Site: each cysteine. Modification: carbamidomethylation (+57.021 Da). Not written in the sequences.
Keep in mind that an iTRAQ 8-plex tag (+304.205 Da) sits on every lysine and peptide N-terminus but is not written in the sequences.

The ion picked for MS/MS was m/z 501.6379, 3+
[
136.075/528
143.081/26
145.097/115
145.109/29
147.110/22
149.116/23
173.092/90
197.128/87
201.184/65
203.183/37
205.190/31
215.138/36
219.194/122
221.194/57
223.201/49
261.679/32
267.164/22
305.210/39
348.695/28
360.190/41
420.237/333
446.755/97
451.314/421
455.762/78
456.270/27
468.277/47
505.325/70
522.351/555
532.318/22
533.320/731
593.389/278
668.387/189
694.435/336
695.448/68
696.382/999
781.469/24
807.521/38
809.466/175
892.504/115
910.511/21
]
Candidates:
1) DLYITAAK 99%
Chemical formula: C55[13C]14H115N15[15N]2O19
Theoretical neutral mass: 1501.8966 Da
Matched intensity: 86%
Species: Phaeodactylum tricornutum
Assignments: {"y1": 451.314, "y2": 522.351, "y2^2+": 261.679, "y3": 593.389, "y4": 694.435, "y5": 807.521, "b1": 420.237, "b2": 533.320, "b3": 696.382, "b4": 809.466, "b5": 910.511, "b5-H2O": 892.504, "a2": 505.325, "a3": 668.387, "a4": 781.469, "int(AA)": 143.081, "int(TA-CO)": 145.097, "int(TA)": 173.092, "int(IT-H2O)": 197.128, "int(IT)": 215.138, "imm Y": 136.075, "intact tag": 305.210}

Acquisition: Organism of origin: Phaeodactylum tricornutum. Sample conditions: material: cells. Digested with trypsin. The experiment used LTQ Orbitrap Velos as its mass spectrometer.